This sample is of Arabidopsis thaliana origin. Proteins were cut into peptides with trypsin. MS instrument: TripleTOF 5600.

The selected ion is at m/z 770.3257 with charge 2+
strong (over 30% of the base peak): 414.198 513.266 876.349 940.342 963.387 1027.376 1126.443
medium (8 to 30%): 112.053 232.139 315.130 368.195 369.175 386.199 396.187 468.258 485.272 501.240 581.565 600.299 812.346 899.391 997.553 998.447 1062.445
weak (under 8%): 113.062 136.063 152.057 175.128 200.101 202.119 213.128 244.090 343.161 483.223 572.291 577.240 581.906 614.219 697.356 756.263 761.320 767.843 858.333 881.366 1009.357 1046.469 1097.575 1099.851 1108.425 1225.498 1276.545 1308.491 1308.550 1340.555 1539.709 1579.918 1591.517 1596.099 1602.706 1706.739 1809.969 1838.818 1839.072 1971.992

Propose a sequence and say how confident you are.
#1 AGADVVSPSDM(+15.99)M(+15.99)DGR (0.99)

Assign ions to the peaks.
200.101: b3
232.139: y2
244.090: internal GAD
315.130: b4
343.161: internal GADV
386.199: a5
396.187: b5-H2O
414.198: b5
485.272: a6
513.266: b6
577.240: y5-CH4SO
600.299: b7
697.356: b8
756.263: y6
761.320: p-H2O^2
876.349: y8-CH4SO
940.342: y8
1009.357: y9-H2O
1027.376: y9
1062.445: y10-CH4SO
1108.425: y10-H2O
1126.443: y10
1225.498: y11
1276.545: y12-CH4SO
1308.491: b13
1340.555: y12

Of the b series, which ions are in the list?
b3, b4, b5, b6, b7, b8 and b13.

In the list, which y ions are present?
y2, y6, y8, y9, y10, y11 and y12.

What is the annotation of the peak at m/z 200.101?
Peak m/z 200.101 -> b3: the first 3 residues (AGA), charge 1+.